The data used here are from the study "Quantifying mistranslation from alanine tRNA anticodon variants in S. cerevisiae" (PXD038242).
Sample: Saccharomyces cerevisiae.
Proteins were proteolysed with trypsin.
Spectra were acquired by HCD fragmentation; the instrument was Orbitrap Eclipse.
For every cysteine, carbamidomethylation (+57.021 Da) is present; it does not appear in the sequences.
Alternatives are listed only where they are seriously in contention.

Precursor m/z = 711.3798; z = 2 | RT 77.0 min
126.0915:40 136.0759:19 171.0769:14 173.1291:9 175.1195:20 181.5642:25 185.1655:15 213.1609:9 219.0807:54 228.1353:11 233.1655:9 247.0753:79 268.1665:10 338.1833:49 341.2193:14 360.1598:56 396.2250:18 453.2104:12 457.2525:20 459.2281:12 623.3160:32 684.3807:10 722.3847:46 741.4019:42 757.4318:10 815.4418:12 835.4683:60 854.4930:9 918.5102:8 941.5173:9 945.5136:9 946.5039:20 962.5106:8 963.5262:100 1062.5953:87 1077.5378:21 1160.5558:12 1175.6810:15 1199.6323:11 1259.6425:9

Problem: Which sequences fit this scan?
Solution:
* DMIVQLVK(ac)DYR, probability 0.99

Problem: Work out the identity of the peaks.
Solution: immonium K(ac)-NH3 126.0915; immonium Y 136.0759; y1 175.1195; int IV-CO 185.1655; int IV 213.1609; a2 219.0807; int VQ 228.1353; b2 247.0753; y2 338.1833; int IVQ 341.2193; b3 360.1598; y3 453.2104; b4 459.2281; y4 623.3160; y5 722.3847; y6 835.4683; y7-H2O 945.5136; y7-NH3 946.5039; y7 963.5262; y8 1062.5953; y9 1175.6810

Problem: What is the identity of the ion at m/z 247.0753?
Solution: m/z 247.0753 is labelled b2, which refers to the first 2 residues (DM), charge 1+.

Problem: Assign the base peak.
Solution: The peak at m/z 963.5262 is y7: the last 7 residues (QLVKDYR), charge 1+.